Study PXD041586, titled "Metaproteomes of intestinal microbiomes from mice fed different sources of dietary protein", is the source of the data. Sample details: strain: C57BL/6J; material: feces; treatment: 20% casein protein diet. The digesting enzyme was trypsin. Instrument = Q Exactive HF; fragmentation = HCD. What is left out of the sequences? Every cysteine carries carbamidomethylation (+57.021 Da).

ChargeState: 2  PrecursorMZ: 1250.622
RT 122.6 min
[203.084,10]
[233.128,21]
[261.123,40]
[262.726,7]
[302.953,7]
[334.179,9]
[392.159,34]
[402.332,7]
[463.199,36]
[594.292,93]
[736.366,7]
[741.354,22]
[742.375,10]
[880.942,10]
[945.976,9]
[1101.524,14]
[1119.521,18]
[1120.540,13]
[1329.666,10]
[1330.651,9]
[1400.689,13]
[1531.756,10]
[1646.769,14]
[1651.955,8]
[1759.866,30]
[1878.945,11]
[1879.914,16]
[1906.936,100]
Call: GQLEGHLGPETPLAMDLFPYMAL
Confidence: good
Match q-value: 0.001; Protein match: Alkaline phosphatase (Alpi, F8VPQ6); Measured neutral mass: 2499.229 Da
Annotated peaks:
[203.084,10] "int(AM)"
[233.128,21] "int(PY-CO)"
[261.123,40] "int(PY)"
[262.726,7] "?"
[302.953,7] "?"
[334.179,9] "y_3"
[392.159,34] "int(PYM)"
[402.332,7] "?"
[463.199,36] "int(PYMA)"
[594.292,93] "y_5"
[736.366,7] "?"
[741.354,22] "y_6"
[742.375,10] "?"
[880.942,10] "?"
[945.976,9] "?"
[1101.524,14] "y_20++"
[1119.521,18] "b_11"
[1120.540,13] "?"
[1329.666,10] "b_13"
[1330.651,9] "?"
[1400.689,13] "b_14"
[1531.756,10] "b_15"
[1646.769,14] "b_16"
[1651.955,8] "?"
[1759.866,30] "b_17"
[1878.945,11] "y_17"
[1879.914,16] "?"
[1906.936,100] "b_18"